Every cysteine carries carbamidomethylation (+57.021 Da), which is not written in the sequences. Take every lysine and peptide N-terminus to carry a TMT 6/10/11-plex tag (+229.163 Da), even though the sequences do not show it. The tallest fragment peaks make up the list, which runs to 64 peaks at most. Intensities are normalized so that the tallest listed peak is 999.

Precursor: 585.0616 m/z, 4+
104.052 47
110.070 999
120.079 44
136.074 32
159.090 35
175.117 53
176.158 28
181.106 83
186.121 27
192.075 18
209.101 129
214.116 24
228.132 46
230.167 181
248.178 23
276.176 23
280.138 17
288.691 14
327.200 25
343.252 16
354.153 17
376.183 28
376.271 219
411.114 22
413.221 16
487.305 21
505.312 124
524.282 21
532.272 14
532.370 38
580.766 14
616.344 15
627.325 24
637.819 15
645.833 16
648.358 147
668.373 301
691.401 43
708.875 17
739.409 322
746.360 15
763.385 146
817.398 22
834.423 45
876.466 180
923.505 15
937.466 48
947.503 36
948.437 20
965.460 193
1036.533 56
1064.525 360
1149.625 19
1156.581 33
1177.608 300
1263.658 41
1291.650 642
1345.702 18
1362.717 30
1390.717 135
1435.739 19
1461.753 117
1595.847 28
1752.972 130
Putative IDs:
  RFDDAMVLNVAHAYEK - 99%
Molecular formula: C99[13C]8H167N25[15N]2O29S; Precursor error: -7.7 ppm; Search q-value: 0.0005; Residues whose order the peaks leave open: R1-D3
What each peak is:
104.052 47 immonium M
110.070 999 immonium H
120.079 44 immonium F
136.074 32 immonium Y
159.090 35 ?
175.117 53 ?
176.158 28 ?
181.106 83 internal AH-CO
186.121 27 internal NV-CO
192.075 18 ?
209.101 129 internal AH
214.116 24 internal NV
228.132 46 internal LN
230.167 181 whole tag
248.178 23 ?
276.176 23 ?
280.138 17 internal AHA
288.691 14 ?
327.200 25 internal VLN
343.252 16 ?
354.153 17 ?
376.183 28 ?
376.271 219 y1
411.114 22 ?
413.221 16 ?
487.305 21 y2-H2O
505.312 124 y2
524.282 21 ?
532.272 14 ?
532.370 38 ?
580.766 14 ?
616.344 15 ?
627.325 24 ?
637.819 15 b9-NH3++
645.833 16 ?
648.358 147 b3
668.373 301 y3
691.401 43 ?
708.875 17 ?
739.409 322 y4
746.360 15 b4-NH3
763.385 146 b4
817.398 22 b5-NH3
834.423 45 b5
876.466 180 y5
923.505 15 ?
937.466 48 a6
947.503 36 y6
948.437 20 b6-NH3
965.460 193 b6
1036.533 56 a7
1064.525 360 b7
1149.625 19 ?
1156.581 33 ?
1177.608 300 b8
1263.658 41 a9
1291.650 642 b9
1345.702 18 ?
1362.717 30 a10
1390.717 135 b10
1435.739 19 ?
1461.753 117 b11
1595.847 28 ?
1752.972 130 ?

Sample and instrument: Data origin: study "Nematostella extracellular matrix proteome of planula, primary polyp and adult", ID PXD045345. The sample is from Nematostella vectensis. Sample details: material: decellularized mesoglea (extracellular matrix). Proteolysis was carried out with trypsin. Mass spectrometer used: Q Exactive.